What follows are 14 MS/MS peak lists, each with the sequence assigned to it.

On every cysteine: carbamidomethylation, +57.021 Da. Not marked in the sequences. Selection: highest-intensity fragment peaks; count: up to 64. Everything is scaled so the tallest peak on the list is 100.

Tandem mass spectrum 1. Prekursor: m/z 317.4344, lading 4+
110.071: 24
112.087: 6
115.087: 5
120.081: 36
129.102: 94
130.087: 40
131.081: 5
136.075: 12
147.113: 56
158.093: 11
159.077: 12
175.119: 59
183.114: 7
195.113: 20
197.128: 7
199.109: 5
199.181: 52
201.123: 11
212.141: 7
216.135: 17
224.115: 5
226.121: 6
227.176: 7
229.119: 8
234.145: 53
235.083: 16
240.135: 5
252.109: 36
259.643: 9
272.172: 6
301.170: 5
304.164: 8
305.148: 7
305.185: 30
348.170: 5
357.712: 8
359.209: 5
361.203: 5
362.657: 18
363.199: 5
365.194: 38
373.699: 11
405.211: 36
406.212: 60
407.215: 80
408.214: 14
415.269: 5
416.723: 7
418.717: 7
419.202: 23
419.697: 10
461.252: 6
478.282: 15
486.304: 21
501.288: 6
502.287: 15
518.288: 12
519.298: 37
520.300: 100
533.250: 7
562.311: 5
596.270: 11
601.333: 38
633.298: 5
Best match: NHIIKDQLASK - confident, 99%
Mods: none
Peak identities:
y1	147.11
y2	234.15
y3	305.19
b2	252.11
b3	365.19
b4	478.28
b6(2+)	361.20
y1-18	129.10
y1-17	130.09
y2-18	216.14
y4-17(2+)	201.12
b2-17	235.08
b3-17	348.17
b4-17	461.25
b7-17(2+)	416.72
a2	224.12
imm. H	110.07

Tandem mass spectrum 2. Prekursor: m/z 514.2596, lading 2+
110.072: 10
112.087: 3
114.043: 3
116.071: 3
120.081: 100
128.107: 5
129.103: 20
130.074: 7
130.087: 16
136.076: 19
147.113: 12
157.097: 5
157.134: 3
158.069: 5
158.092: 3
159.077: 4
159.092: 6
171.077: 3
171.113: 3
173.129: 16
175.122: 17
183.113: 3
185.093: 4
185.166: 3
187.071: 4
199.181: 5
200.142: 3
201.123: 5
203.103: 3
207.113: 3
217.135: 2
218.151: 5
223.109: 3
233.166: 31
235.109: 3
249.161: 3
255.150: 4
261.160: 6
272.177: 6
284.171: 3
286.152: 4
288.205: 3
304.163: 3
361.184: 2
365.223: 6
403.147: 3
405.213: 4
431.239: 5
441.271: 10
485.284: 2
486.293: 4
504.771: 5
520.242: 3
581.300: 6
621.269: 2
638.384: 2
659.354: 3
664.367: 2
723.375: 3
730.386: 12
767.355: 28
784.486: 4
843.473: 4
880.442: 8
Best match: FLGETDFAK - confident, 99%
Mods: none
Peak identities:
y1	147.11
y2	218.15
y3	365.22
y5	581.30
y7	767.36
y8	880.44
b2	261.16
y1-18	129.10
y1-17	130.09
y2-18	200.14
y2-17	201.12
a2	233.17
internal GE-28	159.08
internal LG	171.11
internal GE	187.07
internal GETD	403.15
imm. F	120.08

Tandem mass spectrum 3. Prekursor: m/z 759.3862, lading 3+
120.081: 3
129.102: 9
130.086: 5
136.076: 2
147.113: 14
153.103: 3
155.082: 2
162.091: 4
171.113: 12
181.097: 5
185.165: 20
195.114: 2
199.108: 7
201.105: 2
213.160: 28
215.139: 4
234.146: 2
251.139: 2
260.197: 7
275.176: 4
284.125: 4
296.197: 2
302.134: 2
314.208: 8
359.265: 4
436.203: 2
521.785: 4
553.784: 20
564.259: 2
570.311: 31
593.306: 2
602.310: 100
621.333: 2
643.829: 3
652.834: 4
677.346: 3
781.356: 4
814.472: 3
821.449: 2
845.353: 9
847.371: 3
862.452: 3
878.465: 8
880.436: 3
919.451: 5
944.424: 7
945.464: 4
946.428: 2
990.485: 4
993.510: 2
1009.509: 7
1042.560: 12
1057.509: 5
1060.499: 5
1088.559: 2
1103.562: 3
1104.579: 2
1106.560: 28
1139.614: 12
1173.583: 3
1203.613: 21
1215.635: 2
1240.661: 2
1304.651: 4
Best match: DSVICEDKLILAGNALQSDSK - fairly confident, 90%
Mods: only the fixed ones
Peak identities:
y1	147.11
y2	234.15
y4	436.20
y5	564.26
y6	677.35
y9	919.45
y10	990.49
y11	1103.56
b3	302.13
b9	1060.50
b10	1173.58
y1-18	129.10
y1-17	130.09
b3-18	284.13

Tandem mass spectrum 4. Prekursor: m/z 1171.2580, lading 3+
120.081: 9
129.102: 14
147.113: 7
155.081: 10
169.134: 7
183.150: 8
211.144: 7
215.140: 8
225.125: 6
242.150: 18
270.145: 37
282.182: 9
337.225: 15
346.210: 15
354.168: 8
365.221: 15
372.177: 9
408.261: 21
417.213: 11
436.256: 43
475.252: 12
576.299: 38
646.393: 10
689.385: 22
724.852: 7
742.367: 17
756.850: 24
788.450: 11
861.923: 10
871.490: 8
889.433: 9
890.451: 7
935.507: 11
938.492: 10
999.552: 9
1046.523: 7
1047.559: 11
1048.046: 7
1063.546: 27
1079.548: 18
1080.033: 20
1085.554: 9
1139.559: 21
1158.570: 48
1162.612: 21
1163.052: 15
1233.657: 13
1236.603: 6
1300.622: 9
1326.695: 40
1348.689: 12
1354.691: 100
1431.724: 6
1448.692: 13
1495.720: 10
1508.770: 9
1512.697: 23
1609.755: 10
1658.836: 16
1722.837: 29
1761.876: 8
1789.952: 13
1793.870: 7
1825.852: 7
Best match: [+42.0106]-AGVFPYRGPGNPVPGPLAPLPDYM[+15.9949]SEEKLQEK - fairly confident, 90%
Mods: acetylation on the N-terminus and oxidation on M24
Peak identities:
y1	147.11
y10	1300.62
y12	1512.70
y12(2+)	756.85
y14	1722.84
y14(2+)	861.92
y15	1793.87
y19(2+)	1079.55
b3	270.15
b4	417.21
b8	890.45
b11	1158.57
b13	1354.69
b15	1508.77
b18	1789.95
y1-18	129.10
y12-64	1448.69
y12-64(2+)	724.85
y14-64	1658.84
a3	242.15
a13	1326.70
internal PLA	282.18
internal PGPL	365.22
internal PGPLA	436.26
imm. F	120.08

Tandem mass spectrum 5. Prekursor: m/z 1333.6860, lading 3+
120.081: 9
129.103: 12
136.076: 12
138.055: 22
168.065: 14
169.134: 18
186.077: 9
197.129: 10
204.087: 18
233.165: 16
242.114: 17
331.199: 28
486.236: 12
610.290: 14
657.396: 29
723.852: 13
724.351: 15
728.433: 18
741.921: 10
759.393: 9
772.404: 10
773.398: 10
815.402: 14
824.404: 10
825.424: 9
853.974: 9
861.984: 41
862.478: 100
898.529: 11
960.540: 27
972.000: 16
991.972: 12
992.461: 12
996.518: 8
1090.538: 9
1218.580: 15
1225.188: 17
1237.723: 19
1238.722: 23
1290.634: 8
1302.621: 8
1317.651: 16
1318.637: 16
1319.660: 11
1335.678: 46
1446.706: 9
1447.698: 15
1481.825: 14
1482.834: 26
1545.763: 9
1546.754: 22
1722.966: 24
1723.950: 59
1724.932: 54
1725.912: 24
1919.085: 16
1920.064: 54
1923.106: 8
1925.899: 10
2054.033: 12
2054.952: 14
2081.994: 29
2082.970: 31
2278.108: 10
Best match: FLPREEGPYEVEVTYDGVPVPGSPFPLEAVAPTKPSK - fairly confident, 90%
Mods: none
Peak identities:
y3	331.20
y6	657.40
y7	728.43
y9	898.53
y12	1237.72
y14	1481.83
y17	1722.97
y17(2+)	861.98
y19	1919.09
b6	772.40
b10	1218.58
b11	1317.65
b12	1446.71
b12(2+)	723.85
b13	1545.76
b13(2+)	773.40
y1-18	129.10
b14-17(2+)	815.40
a2	233.17
internal PGS	242.11
internal PGSPF	486.24
imm. F	120.08
imm. Y	136.08
b12(2+) M+1	724.35
y12 M+1	1238.72
b12 M+1	1447.70

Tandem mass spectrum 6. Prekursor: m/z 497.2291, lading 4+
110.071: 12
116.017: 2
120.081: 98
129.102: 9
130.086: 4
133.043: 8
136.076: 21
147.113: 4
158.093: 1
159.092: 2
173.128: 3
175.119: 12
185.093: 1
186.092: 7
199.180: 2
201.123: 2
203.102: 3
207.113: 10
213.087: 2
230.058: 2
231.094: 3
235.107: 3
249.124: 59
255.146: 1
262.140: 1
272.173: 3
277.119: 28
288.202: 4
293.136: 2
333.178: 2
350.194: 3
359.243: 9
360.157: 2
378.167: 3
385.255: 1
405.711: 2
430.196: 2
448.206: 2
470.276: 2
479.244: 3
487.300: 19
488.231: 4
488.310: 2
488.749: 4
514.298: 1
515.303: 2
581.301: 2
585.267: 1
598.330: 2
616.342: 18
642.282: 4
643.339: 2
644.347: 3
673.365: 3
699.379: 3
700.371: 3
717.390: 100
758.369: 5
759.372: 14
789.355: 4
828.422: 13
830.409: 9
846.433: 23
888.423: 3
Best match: CNDGKWHTVVFGHDGEK - fairly confident, 90%
Mods: only the fixed ones
Peak identities:
y1	147.11
y3	333.18
y4	448.21
y5	585.27
y5(2+)	293.14
y6	642.28
y7	789.36
y8	888.42
y1-18	129.10
y1-17	130.09
y4-18	430.20
a1	133.04
imm. H	110.07
imm. F	120.08
imm. W	159.09

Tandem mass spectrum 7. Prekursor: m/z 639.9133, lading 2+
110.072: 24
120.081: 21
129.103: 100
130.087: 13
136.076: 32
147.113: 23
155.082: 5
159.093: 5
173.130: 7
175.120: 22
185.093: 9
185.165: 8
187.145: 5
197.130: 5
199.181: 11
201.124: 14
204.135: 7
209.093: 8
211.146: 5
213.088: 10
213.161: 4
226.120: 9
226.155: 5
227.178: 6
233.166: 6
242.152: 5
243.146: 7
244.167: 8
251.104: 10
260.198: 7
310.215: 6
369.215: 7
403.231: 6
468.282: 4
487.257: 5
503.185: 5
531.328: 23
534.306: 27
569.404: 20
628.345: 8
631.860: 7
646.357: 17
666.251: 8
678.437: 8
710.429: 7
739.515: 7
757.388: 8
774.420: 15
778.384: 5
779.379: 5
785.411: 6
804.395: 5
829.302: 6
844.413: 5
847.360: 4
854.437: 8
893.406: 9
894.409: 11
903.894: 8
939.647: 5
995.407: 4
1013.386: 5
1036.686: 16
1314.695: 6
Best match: KNPSIAVPIVLK - fairly confident, 90%
Mods: none
Peak identities:
y1	147.11
y2	260.20
y5	569.40
y7	739.52
y10	1036.69
b2	243.15
b7	710.43
y1-18	129.10
y1-17	130.09
b2-17	226.12

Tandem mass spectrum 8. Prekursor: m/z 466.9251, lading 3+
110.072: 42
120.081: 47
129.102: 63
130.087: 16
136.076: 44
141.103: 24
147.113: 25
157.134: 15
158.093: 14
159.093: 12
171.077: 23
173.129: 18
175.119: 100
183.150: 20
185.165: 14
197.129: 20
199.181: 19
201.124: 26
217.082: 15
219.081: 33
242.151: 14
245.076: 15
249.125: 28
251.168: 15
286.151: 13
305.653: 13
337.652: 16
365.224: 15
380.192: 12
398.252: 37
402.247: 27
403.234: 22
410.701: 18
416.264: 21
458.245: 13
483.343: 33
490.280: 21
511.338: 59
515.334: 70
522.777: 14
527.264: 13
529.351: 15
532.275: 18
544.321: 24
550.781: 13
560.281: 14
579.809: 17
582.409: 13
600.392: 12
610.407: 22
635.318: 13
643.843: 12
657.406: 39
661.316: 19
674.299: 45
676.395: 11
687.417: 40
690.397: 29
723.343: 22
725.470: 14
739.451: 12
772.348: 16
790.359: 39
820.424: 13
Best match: IEHFM[+15.9949]PLLVQR - confident, 99%
Mods: oxidation on M5
Peak identities:
y1	175.12
y3	402.25
y4	515.33
y6	725.47
b3	380.19
b4	527.26
b5	674.30
b5(2+)	337.65
y1-17	158.09
y2-17	286.15
imm. H	110.07
imm. F	120.08

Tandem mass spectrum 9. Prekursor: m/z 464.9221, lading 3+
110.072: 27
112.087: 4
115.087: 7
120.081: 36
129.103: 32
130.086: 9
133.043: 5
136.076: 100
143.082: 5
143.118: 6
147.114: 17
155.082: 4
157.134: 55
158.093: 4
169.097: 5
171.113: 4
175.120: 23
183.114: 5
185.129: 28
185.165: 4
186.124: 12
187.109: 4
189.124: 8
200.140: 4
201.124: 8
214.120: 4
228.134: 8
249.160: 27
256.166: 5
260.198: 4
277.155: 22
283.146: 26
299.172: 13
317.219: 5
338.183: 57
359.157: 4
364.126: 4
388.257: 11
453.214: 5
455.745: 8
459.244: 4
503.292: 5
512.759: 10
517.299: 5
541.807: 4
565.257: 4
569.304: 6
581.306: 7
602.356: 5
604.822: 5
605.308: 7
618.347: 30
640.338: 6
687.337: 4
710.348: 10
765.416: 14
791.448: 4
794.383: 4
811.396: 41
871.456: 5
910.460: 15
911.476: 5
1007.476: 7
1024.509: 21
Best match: LAALNVTEKDYR - confident, 99%
Mods: none
Peak identities:
y1	175.12
y2	338.18
y3	453.21
y4	581.31
y5	710.35
y6	811.40
y7	910.46
y8	1024.51
y8(2+)	512.76
y9(2+)	569.30
y10(2+)	604.82
y11(2+)	640.34
b2	185.13
b3	256.17
y1-17	158.09
y8-17	1007.48
a2	157.13
prec-17(3+)	459.24
internal AA-28	115.09
internal AA	143.08
internal VT-18	183.11
internal NV-28	186.12
internal LN-28	200.14
internal VT	201.12
internal NV	214.12
internal LN	228.13
internal ALN	299.17
imm. R-17	112.09
imm. Y	136.08

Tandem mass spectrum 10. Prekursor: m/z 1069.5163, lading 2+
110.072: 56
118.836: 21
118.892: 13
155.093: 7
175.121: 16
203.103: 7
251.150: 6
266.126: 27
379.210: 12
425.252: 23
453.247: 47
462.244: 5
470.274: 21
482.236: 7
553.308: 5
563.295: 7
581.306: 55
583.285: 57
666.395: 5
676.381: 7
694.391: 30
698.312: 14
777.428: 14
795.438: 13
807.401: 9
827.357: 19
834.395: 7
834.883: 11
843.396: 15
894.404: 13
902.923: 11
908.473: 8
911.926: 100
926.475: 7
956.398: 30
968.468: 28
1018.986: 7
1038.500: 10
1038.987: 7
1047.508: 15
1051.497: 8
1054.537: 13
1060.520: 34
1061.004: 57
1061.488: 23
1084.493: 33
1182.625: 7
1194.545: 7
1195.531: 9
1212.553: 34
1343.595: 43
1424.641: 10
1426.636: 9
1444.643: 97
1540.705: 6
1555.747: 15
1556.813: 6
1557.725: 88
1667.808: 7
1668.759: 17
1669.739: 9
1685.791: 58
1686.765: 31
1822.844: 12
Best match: TTIHQLTMQKEEDTSGYR - confident, 99%
Mods: none
Peak identities:
y1	175.12
y4	482.24
y5	583.29
y6	698.31
y7	827.36
y8	956.40
y9	1084.49
y10	1212.55
y11	1343.60
y12	1444.64
y13	1557.73
y14	1685.79
y14(2+)	843.40
y15	1822.84
y15(2+)	911.93
y16(2+)	968.47
y17(2+)	1018.99
b2	203.10
b4	453.25
b5	581.31
b6	694.39
b7	795.44
b8	926.48
b9	1054.54
b10	1182.63
b13	1555.75
y10-18	1194.55
y10-17	1195.53
y12-18	1426.64
y13-17	1540.71
y14-17	1668.76
y14-18(2+)	834.40
y14-17(2+)	834.88
y15-18(2+)	902.92
b5-18	563.30
b6-18	676.38
b7-18	777.43
b8-18	908.47
a4	425.25
a5	553.31
a6	666.40
prec-18(2+)	1060.52
prec-17(2+)	1061.00
internal IH	251.15
internal HQ	266.13
internal IHQ	379.21
imm. H	110.07

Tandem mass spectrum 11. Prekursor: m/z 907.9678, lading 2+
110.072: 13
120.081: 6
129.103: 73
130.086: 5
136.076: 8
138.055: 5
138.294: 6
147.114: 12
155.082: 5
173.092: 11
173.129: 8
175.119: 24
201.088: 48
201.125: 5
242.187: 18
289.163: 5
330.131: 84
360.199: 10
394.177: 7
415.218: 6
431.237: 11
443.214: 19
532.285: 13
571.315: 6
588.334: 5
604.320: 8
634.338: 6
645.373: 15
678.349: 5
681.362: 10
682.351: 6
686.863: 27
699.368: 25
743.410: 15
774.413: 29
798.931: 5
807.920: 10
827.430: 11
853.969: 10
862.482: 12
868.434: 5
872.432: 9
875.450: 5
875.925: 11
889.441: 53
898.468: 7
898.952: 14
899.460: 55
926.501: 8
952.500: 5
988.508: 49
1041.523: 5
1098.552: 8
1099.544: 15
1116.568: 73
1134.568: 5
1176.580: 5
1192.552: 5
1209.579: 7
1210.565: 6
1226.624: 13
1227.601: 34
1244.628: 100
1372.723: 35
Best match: AEELKQQVDELTAANR - confident, 99%
Mods: none
Peak identities:
y1	175.12
y2	289.16
y3	360.20
y4	431.24
y5	532.29
y6	645.37
y7	774.41
y8	889.44
y9	988.51
y10	1116.57
y11	1244.63
y12	1372.72
y12(2+)	686.86
y13(2+)	743.41
y14(2+)	807.92
b2	201.09
b3	330.13
b4	443.21
b5	571.32
b6	699.37
b7	827.43
b8	926.50
b9	1041.52
y10-18	1098.55
y10-17	1099.54
y11-18	1226.62
y11-17	1227.60
y12-17(2+)	678.35
y14-18(2+)	798.93
b6-18	681.36
a2	173.09
a4	415.22
prec-17(2+)	899.46
internal LK	242.19

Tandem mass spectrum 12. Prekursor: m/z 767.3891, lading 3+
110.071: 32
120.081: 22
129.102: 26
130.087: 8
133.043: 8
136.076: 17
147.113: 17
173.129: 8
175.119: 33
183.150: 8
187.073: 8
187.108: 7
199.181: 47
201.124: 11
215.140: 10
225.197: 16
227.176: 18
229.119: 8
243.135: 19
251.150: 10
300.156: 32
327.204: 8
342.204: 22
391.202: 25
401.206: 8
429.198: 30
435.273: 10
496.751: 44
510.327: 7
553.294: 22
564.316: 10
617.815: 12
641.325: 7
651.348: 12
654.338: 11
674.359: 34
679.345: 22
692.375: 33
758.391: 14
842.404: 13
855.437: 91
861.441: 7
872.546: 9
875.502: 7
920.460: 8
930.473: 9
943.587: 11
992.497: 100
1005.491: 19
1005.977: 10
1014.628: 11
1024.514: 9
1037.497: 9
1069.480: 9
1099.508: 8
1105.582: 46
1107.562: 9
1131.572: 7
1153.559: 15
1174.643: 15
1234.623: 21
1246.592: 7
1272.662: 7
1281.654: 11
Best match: LLDVLSGHEGPISGLCFNPM[+15.9949]K - fairly confident, 90%
Mods: oxidation on M20
Peak identities:
y1	147.11
y3	391.20
y9	1069.48
y19(2+)	1037.50
b2	227.18
b3	342.20
y1-18	129.10
y1-17	130.09
y3-64	327.20
y19-64(2+)	1005.49
a2	199.18
imm. H	110.07
imm. F	120.08
imm. C(cam)	133.04

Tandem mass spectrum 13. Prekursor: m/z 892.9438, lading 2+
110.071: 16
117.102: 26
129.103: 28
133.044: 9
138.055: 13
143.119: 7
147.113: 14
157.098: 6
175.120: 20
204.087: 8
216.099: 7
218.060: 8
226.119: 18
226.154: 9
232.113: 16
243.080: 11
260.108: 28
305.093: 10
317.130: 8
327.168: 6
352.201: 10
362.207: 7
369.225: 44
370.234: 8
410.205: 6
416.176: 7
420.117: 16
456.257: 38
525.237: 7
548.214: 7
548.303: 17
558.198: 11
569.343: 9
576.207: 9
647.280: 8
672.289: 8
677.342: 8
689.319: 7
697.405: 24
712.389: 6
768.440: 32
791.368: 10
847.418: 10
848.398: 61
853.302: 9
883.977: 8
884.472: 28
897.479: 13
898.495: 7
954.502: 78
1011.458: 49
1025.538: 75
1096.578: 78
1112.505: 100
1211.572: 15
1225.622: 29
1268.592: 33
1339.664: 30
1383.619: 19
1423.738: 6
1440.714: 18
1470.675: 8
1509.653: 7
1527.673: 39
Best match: VGSTTNEAAGEAGAISPPR - confident, 99%
Mods: none
Peak identities:
y1	175.12
y3	369.23
y4	456.26
y5	569.34
y7	697.41
y8	768.44
y9	897.48
y10	954.50
y11	1025.54
y12	1096.58
y13	1225.62
y14	1339.66
y15	1440.71
b2	157.10
b7	689.32
y3-17	352.20
b3-18	226.12
b4-18	327.17
b7-17	672.29
a2	129.10
internal TN	216.10
internal TNEA	416.18

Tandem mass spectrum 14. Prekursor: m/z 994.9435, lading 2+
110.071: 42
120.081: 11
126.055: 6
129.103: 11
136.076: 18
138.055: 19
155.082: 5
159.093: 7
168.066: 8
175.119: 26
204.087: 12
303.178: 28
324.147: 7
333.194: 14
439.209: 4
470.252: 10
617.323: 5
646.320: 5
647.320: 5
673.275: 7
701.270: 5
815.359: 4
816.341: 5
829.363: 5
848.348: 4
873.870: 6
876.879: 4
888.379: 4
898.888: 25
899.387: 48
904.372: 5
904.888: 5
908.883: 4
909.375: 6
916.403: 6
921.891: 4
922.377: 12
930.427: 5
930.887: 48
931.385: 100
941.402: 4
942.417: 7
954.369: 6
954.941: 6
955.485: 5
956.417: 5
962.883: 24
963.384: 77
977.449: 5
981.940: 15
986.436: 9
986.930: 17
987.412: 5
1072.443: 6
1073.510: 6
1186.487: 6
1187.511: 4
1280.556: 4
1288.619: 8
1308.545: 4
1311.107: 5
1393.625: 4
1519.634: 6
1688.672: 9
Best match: YGDNNHSQGVNWFHWK - confident, 99%
Mods: none
Peak identities:
y2	333.19
y3	470.25
y4	617.32
y10	1288.62
b6	701.27
b10	1072.44
b11	1186.49
b13	1519.63
b15(2+)	921.89
y1-18	129.10
y15-17(2+)	904.89
prec-17(2+)	986.44
imm. H	110.07
imm. F	120.08
imm. Y	136.08
imm. W	159.09
prec-17(2+) M+1	986.93

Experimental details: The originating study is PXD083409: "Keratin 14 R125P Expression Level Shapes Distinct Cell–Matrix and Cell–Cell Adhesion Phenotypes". Species sampled: Homo sapiens. Cleaved with trypsin. Note that the instrument was Q Exactive HF.